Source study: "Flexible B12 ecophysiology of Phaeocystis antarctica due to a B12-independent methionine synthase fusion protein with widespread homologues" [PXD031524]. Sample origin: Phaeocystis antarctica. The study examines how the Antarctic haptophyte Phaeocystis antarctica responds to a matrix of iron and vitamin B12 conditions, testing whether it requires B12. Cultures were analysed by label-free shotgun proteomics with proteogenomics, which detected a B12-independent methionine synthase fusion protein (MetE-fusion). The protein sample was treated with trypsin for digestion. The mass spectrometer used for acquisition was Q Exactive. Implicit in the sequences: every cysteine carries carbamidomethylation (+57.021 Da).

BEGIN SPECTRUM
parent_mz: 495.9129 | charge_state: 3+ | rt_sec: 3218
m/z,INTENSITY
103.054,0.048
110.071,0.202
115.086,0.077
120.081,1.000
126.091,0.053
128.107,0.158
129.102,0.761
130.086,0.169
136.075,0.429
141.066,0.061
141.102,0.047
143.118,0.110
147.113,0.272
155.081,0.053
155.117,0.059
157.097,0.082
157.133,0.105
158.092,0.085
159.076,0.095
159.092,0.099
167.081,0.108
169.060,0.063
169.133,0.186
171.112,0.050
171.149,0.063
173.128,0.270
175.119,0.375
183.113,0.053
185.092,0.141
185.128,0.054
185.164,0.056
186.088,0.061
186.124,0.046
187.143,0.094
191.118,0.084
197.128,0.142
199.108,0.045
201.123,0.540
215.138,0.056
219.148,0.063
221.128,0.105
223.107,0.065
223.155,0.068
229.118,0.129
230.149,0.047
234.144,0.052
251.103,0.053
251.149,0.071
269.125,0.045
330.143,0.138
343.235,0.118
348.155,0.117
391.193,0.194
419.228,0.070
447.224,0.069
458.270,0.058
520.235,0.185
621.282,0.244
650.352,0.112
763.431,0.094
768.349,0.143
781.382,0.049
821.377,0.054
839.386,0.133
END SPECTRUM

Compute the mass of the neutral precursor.
With 1.00728 as the proton mass, (m/z − 1.00728) × 3 = 1484.717 Da.

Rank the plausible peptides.
VTPSYVAFTESER (firm)

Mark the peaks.
- immonium F, 120.081
- b2, 201.123
- immonium Y, 136.075
- y1, 175.119
- a2, 173.128
- y5, 621.282
- y3, 391.193
- y4, 520.235
- y6, 768.349
- int. PS, 185.092
- int. PSY-H2O, 330.143
- y7, 839.386
- int. PSY, 348.155
- int. VA-CO, 143.118
- int. PS-H2O, 167.081
- y1-NH3, 158.092
- int. PS-CO, 157.097
- int. VAFT, 419.228
- int. PSYV, 447.224
- int. SY-CO, 223.107
- y7-H2O, 821.377
- int. SY, 251.103
- b2-H2O, 183.113
- int. VA, 171.112
- int. TP, 199.108

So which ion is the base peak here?
m/z 120.081 represents immonium F, namely the immonium ion of phenylalanine.

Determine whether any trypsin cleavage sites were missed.
No site was missed.